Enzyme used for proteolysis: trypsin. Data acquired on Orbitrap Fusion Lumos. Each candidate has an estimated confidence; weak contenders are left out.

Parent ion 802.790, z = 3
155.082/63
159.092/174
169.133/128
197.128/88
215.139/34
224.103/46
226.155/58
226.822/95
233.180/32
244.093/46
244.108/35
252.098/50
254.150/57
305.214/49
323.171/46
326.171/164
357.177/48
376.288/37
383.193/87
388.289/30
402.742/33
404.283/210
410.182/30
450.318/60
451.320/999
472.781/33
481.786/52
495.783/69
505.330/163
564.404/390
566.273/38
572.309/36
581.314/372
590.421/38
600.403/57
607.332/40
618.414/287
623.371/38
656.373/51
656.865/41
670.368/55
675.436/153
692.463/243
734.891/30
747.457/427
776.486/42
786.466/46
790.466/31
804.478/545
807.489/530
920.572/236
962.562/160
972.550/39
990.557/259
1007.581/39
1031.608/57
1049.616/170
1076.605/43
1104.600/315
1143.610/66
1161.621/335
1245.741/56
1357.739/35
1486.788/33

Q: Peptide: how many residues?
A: A total of 16 residues.

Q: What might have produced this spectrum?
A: [TMTpro]-VTIEGWNGPVEIDQIK[TMTpro]
Confidence in the match: confident, 99%
Alternative assignments: none

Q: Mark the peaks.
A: internal-GP = 155.08; Imm-W = 159.09; internal-PV-CO = 169.13; internal-PV = 197.13; internal-TI = 215.14; internal-DQ = 244.09; internal-GW = 244.11; internal-GPV = 254.15; intact tag = 305.21; internal-PVE = 326.17; internal-IDQ = 357.18; a1 = 376.29; internal-GPVE = 383.19; b1 = 404.28; y1 = 451.32; b2 = 505.33; y2 = 564.40; a3 = 590.42; b3-H2O = 600.40; b3 = 618.41; y8^2+ = 623.37; y3-NH3 = 675.44; y3 = 692.46; b4 = 747.46; a5 = 776.49; b5-H2O = 786.47; y4-NH3 = 790.47; b5 = 804.48; y4 = 807.49; y5 = 920.57; a6 = 962.56; b6-H2O = 972.55; b6 = 990.56; y6-H2O = 1031.61; y6 = 1049.62; a7 = 1076.61; b7 = 1104.60; b8-H2O = 1143.61; b8 = 1161.62; y8 = 1245.74; b10 = 1357.74; b11 = 1486.79

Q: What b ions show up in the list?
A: b1, b2, b3, b4, b5, b6, b7, b8, b10 and b11.

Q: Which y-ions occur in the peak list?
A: y1, y2, y3, y4, y5, y6 and y8.

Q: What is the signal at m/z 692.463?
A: The peak at m/z 692.463 is assigned to y3, which represents the last 3 residues (QIK), charge 1+.